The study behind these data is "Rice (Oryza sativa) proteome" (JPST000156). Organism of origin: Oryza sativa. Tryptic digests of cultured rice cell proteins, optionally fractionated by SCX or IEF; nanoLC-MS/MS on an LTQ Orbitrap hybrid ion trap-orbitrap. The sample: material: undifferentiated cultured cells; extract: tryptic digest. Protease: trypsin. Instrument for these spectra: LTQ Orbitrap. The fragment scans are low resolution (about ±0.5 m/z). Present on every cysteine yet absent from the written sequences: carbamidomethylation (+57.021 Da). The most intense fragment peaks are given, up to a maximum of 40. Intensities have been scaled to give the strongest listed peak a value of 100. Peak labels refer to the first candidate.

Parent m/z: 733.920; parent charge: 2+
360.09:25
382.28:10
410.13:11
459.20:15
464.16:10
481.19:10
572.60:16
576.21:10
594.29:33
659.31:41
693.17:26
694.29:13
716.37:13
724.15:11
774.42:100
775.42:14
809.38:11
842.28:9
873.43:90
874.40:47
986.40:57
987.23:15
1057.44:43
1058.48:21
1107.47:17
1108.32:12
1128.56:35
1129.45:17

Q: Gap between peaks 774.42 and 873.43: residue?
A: The spacing comes out at 99.01. That corresponds to valine (V), residue mass 99.07.

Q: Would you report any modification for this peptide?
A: No modifications to list.

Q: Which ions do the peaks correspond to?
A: 360.09 [y4], 459.20 [y5 +V], 659.31 [y7 +SL], 774.42 [y8 +D], 873.43 [y9 +V], 986.40 [y10 +L], 1057.44 [y11 +A], 1128.56 [y12 +A], 410.13 [b5], 481.19 [b6 +A], 594.29 [b7 +L], 1107.47 [b12], 464.16 [b6-NH3], 576.21 [b7-H2O], 775.42 [y8 iso1], 874.40 [y9 iso1], 987.23 [y10 iso1], 1058.48 [y11 iso1], 1108.32 [b12 iso1], 1129.45 [y12 iso1]

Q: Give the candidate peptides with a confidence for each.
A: APGLAALVDSLVAGGR (prob. 0.99)

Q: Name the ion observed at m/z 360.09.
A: m/z 360.09 is y4: the last 4 residues (AGGR), charge 1+.